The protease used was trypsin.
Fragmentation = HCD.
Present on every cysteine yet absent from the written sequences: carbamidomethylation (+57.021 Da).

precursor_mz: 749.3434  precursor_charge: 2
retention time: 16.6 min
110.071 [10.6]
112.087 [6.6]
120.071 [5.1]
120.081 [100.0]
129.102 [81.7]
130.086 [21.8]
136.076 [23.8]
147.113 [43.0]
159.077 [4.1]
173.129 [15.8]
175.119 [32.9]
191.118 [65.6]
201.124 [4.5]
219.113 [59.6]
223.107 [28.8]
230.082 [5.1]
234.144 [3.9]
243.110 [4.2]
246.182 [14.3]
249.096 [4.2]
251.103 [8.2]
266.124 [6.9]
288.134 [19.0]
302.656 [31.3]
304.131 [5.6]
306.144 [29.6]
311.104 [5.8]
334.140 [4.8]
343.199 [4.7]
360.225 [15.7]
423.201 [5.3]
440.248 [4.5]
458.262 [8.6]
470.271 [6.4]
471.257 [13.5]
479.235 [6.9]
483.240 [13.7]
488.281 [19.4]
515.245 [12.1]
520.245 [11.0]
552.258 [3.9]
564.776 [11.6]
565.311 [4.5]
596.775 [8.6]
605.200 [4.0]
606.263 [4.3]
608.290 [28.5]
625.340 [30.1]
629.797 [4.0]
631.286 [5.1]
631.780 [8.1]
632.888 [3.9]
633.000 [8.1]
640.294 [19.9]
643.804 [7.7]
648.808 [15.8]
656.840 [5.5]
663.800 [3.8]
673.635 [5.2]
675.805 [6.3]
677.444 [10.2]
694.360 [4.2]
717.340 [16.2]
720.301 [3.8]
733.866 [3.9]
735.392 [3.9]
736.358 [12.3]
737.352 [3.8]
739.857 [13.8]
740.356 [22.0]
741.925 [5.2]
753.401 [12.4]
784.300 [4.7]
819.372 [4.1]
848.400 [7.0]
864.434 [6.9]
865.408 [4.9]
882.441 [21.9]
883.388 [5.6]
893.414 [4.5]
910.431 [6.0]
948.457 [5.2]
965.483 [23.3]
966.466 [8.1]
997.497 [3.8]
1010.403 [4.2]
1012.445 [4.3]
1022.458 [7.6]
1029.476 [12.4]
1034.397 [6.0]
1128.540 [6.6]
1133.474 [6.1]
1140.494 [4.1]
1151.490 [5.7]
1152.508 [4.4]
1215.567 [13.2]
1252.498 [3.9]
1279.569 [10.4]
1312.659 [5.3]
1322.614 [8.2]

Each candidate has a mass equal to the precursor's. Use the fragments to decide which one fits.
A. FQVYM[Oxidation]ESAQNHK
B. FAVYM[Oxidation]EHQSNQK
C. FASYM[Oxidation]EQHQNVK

Option: C; peptide: FASYM[Oxidation]EQHQNVK.

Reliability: confident, 99%
Ion assignments: 110.071 -> Imm-H; 120.081 -> Imm-F; 129.102 -> y1-H2O; 130.086 -> y1-NH3; 136.076 -> Imm-Y; 147.113 -> y1; 159.077 -> internal AS; 191.118 -> a2; 219.113 -> b2; 223.107 -> internal SY-CO; 243.110 -> internal QN; 246.182 -> y2; 251.103 -> internal SY; 266.124 -> internal QH; 288.134 -> b3-H2O; 306.144 -> b3; 311.104 -> internal YM[Oxidation]; 343.199 -> y3-NH3; 360.225 -> y3; 470.271 -> y4-H2O; 471.257 -> y4-NH3; 479.235 -> internal HQNV; 483.240 -> y8-CH4SO^2+; 488.281 -> y4; 515.245 -> y8^2+; 564.776 -> y9-CH4SO^2+; 596.775 -> y9^2+; 608.290 -> y10-CH4SO^2+; 625.340 -> y5; 631.286 -> y10-H2O^2+; 631.780 -> y10-NH3^2+; 640.294 -> y10^2+; 675.805 -> y11^2+; 717.340 -> prec-CH4SO^2+; 753.401 -> y6; 864.434 -> y7-H2O; 865.408 -> y7-NH3; 882.441 -> y7; 965.483 -> y8-CH4SO; 1010.403 -> b8; 1012.445 -> y8-NH3; 1029.476 -> y8; 1128.540 -> y9-CH4SO; 1215.567 -> y10-CH4SO; 1252.498 -> b10; 1279.569 -> y10
Looks chimeric with: SLKEESEEAYRR, 2+, precursor 748.87. Ions: 175.119 -> y1; 201.124 -> b2; 458.262 -> b4; 694.360 -> y5; 910.431 -> y7; 1322.614 -> b11